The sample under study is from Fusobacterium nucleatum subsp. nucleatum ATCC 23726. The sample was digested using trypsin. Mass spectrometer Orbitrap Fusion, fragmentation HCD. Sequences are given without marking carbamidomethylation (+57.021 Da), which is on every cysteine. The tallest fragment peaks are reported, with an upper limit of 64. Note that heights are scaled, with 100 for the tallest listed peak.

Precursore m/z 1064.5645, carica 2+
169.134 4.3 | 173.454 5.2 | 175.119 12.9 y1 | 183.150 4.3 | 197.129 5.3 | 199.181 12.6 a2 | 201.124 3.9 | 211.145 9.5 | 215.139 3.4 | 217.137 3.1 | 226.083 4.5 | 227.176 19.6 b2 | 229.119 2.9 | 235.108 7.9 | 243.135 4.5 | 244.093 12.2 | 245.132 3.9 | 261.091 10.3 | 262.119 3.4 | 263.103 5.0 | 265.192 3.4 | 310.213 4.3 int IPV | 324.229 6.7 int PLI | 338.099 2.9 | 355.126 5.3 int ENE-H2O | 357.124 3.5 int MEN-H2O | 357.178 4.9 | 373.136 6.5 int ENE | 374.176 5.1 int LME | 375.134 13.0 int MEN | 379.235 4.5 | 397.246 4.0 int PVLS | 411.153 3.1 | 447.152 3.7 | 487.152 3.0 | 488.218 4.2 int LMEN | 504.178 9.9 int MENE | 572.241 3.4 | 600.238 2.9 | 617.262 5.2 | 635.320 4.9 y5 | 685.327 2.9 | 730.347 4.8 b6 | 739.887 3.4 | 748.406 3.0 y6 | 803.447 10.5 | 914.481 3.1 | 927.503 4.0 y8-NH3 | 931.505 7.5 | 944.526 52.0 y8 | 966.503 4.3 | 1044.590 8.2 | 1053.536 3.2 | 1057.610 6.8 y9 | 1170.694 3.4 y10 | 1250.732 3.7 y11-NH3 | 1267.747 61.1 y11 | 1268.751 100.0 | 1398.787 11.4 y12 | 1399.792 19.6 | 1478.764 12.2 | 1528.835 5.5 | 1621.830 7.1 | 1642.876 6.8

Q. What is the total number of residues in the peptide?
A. Its length is 18 residues.

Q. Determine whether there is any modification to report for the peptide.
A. None to report.

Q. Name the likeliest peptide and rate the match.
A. ILMENEMPLIPVLSLMER, probability 99%

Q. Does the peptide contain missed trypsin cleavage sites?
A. No site was missed.

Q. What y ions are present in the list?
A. y1, y5, y6, y8, y9, y10, y11 and y12.